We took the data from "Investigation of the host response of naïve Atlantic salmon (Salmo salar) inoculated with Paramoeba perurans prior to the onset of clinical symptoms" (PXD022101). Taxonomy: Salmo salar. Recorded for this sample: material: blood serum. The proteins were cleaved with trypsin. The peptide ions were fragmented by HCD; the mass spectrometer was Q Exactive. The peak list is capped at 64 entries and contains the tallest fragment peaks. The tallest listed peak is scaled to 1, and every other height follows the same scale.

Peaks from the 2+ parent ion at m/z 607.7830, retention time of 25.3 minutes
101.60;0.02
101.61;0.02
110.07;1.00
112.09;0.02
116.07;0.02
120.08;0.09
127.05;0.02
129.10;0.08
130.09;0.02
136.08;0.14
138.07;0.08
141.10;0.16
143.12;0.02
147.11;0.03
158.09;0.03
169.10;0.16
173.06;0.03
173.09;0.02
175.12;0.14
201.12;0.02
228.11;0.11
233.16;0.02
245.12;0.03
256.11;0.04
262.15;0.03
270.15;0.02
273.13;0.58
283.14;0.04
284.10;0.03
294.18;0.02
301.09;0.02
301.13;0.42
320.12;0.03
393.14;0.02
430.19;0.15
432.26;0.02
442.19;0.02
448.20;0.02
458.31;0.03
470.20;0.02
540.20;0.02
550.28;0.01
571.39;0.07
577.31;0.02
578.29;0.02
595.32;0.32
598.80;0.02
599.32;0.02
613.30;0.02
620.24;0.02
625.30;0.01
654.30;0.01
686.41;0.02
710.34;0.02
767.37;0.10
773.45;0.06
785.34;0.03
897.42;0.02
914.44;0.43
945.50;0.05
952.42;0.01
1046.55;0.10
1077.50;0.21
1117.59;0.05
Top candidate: HYFGDYGISR (secure, 99%)
Modified residues: none
Calculated mass: 1213.5516 Da
Intensity explained: 71%
Backbone bonds with an ion: 8 of 9
From protein: Venom factor isoform X1 (LOC106592053, A0ABM3DZ83)
Organism: Salmo salar
Order taken from the database: G7-I8
Interpreted peaks: 175.12 = y1, 262.15 = y2, 432.26 = y4, 595.32 = y5, 710.34 = y6, 767.37 = y7, 914.44 = y8, 1077.50 = y9, 301.13 = b2, 448.20 = b3, 620.24 = b5, 158.09 = y1-NH3, 245.12 = y2-NH3, 577.31 = y5-H2O, 578.29 = y5-NH3, 430.19 = b3-H2O, 273.13 = a2, 173.06 = int. GD, 201.12 = int. IS, 320.12 = int. FGD, 393.14 = int. GDYG, 110.07 = immonium H, 112.09 = immonium R-NH3, 120.08 = immonium F, 136.08 = immonium Y